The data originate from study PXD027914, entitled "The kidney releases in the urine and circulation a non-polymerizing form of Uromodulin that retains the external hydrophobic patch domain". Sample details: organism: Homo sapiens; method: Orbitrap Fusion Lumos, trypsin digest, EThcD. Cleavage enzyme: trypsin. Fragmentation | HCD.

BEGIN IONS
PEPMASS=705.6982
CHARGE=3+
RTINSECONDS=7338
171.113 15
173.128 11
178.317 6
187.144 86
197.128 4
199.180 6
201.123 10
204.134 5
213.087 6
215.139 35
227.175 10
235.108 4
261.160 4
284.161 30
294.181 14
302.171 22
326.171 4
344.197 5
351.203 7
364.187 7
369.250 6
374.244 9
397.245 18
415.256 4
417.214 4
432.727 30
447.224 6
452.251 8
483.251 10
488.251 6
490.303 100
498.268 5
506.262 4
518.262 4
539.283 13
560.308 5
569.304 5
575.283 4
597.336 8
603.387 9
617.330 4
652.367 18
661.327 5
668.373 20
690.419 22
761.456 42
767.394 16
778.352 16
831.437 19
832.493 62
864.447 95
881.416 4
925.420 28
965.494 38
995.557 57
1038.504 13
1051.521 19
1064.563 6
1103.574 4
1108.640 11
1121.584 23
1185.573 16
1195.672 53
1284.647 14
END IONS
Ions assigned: b2 = 171.113, y2 = 204.134, int(PDL) = 326.171, y3 = 351.203, y8++ = 432.727, y4 = 452.251, y9++ = 483.251, y5 = 539.283, b7 = 597.336, y6 = 652.367, b8 = 668.373, y7 = 767.394, b9 = 831.437, y8 = 864.447, y9 = 965.494, b11 = 1051.521, y10 = 1064.563, y11-H2O = 1103.574, y11 = 1121.584, y12 = 1284.647
Leading candidate: VALGGAQAYYGVTPDLSTFGK, secure, 99%
Mods: none | Formula: C97H147N23O30 | Calculated mass: 2114.0684 Da | Measured neutral mass: 2114.073 Da
Looks chimeric with: TISLYAASIPVFK (2+, m/z 705.41): b2 = 215.139, y2 = 294.181, b3 = 302.171, b4 = 415.256, y4 = 490.303, y5 = 603.387, y6 = 690.419, y7 = 761.456, y8 = 832.493, y9 = 995.557, y10 = 1108.640, y11 = 1195.672